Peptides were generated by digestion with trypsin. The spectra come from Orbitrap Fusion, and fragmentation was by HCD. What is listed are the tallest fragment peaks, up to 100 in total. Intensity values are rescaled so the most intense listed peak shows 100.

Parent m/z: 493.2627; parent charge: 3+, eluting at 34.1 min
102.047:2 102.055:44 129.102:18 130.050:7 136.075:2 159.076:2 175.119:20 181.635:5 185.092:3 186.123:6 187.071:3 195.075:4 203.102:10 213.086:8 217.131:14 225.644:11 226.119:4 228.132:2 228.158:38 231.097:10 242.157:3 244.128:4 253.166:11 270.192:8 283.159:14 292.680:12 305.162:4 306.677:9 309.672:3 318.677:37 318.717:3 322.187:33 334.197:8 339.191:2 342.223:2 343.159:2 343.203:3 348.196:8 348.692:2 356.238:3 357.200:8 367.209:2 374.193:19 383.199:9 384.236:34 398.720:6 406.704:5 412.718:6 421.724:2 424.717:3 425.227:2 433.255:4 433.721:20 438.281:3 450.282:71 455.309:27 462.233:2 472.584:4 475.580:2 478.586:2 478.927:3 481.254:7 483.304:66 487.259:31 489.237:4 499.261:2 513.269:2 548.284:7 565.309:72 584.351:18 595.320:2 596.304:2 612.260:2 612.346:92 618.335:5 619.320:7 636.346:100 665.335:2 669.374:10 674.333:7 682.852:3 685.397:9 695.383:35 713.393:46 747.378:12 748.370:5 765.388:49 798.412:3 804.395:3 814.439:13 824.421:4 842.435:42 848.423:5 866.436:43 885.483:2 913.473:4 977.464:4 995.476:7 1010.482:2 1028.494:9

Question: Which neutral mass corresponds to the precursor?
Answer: Using (m/z − 1.00728) × 3, the mass is 1476.766 Da.

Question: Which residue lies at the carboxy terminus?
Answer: Arginine, R.

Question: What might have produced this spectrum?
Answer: LRNVETEADKFR
How sure: 99%
Lower-ranked matches: none

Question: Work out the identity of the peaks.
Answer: immonium E at 102.055; int(AD-CO) at 159.076; y1 at 175.119; int(AD) at 187.071; int(ET-CO) at 203.102; int(ET-H2O) at 213.086; y3-NH3++ at 217.131; y3++ at 225.644; int(ET) at 231.097; b4++ at 242.157; int(DK) at 244.128; b2-NH3 at 253.166; b2 at 270.192; y4++ at 283.159; y2-NH3 at 305.162; b5++ at 306.677; y5-H2O++ at 309.672; y5++ at 318.677; y2 at 322.187; int(NVE) at 343.159; b6-H2O++ at 348.196; a3 at 356.238; b6++ at 357.200; b3-NH3 at 367.209; y6-H2O++ at 374.193; y6++ at 383.199; b3 at 384.236; b7-H2O++ at 412.718; b7++ at 421.724; y7-H2O++ at 424.717; y3-NH3 at 433.255; y7++ at 433.721; y3 at 450.282; a4 at 455.309; int(ADKF) at 462.233; b4 at 483.304; parent-H2O+++ at 487.259; y8-H2O++ at 489.237; int(RNVE) at 499.261; y4-NH3 at 548.284; y4 at 565.309; a5 at 584.351; b5-NH3 at 595.320; b5 at 612.346; y5-H2O at 618.335; y5-NH3 at 619.320; y5 at 636.346; y11-NH3++ at 674.333; y11++ at 682.852; a6 at 685.397; b6-H2O at 695.383; b6 at 713.393; y6-H2O at 747.378; y6 at 765.388; a7 at 814.439; b7-H2O at 824.421; b7 at 842.435; y7-H2O at 848.423; y7 at 866.436; a8 at 885.483; b8 at 913.473; y8-H2O at 977.464; y8 at 995.476; b9-H2O at 1010.482; b9 at 1028.494

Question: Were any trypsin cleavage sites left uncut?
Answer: The count is 2, after R2 and K10.

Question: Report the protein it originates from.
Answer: ATP synthase subunit b, chloroplastic (atpF, P56759), residues 85 to 96.

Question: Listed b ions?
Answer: b2, b3, b4, b5, b6, b7, b8 and b9.

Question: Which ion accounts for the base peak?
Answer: m/z 636.346 is identified as y5, representing the last 5 residues (ADKFR), charge 1+.